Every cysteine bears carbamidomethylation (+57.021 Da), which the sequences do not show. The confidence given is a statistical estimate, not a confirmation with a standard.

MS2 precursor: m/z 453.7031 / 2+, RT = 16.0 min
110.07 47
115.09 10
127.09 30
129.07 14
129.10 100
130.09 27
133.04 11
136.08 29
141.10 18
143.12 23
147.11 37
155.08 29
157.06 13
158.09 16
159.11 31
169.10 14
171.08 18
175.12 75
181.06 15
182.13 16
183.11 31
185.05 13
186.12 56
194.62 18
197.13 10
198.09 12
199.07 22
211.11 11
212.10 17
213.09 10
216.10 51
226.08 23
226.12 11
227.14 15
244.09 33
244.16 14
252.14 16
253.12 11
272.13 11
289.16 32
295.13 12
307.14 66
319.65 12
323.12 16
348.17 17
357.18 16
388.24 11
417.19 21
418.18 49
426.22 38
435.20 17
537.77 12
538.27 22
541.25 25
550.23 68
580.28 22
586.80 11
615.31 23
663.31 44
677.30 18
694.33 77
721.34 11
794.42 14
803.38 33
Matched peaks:
- y(1), 147.11
- y(2), 307.14
- y(3), 435.20
- y(4), 550.23
- y(5), 663.31
- b(2), 244.09
- b(3), 357.18
- y(1)-H2O, 129.10
- y(1)-NH3, 130.09
- y(3)-H2O, 417.19
- y(3)-NH3, 418.18
- b(2)-H2O, 226.08
- a(2), 216.10
- imm C(cam), 133.04
First choice: NELDQCK
Chance of being right: 0.99
Not ruled out: none found
PTMs: only the fixed ones
Molecular formula: C35H59N11O15S
Precursor error: +0.4 ppm
Explained intensity: 34%
Source protein: Kinesin-like protein KIF11 (KIF11, P52732)
Location: 445-451
Organism: Homo sapiens
Observed mass: 905.392 Da
Stretches of unproven order: N1-E2

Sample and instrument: Species: Homo sapiens. The sample: strain: HEK293T; material: cells; genotype: overexpression of Flag-tagged Amuc_2172; treatment: bait: Flag-Amuc_2172; extract: anti-Flag immunoprecipitation. Digestion enzyme: trypsin. These are HCD spectra acquired on Orbitrap Fusion Lumos.